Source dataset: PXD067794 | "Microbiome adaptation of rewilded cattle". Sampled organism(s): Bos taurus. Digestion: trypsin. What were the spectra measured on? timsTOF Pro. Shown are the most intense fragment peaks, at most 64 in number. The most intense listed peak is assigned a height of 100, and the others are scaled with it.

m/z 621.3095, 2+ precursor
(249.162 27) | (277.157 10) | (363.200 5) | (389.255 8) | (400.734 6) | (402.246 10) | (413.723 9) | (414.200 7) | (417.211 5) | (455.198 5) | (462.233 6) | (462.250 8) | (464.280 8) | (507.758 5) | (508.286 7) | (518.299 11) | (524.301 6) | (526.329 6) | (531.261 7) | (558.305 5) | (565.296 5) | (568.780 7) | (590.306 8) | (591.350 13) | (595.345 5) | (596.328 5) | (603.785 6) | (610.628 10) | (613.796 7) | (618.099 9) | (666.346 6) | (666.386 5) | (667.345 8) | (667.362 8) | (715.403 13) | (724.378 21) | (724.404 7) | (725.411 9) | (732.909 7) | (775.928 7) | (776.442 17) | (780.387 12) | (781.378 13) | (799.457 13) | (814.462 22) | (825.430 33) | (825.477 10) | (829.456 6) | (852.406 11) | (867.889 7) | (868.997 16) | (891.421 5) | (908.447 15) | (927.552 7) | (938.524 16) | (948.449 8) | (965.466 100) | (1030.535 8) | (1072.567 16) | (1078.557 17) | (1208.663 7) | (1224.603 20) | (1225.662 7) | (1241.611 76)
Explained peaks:
m/z 389.255: y(3) +TLR
m/z 518.299: y(4) +E
m/z 780.387: y(6) +DF
m/z 908.447: y(7) +Q
m/z 965.466: y(8) +G
m/z 1078.557: y(9) +L
m/z 277.157: b(2) +YL
m/z 462.233: b(4) +GQ
m/z 891.421: y(7)-NH3
m/z 948.449: y(8)-NH3
m/z 531.261: y(9)-NH3++
m/z 249.162: a(2)
m/z 1241.611: parent
m/z 414.200: internal-LGQD
Match: YLGQDFETLR (near certain, 99%)
Calculated monoisotopic mass: 1240.6088 Da
Bonds covered: 6 of 9
Observed mass: 1240.604 Da
Residues whose order the peaks leave open: D5-F6, T8-R10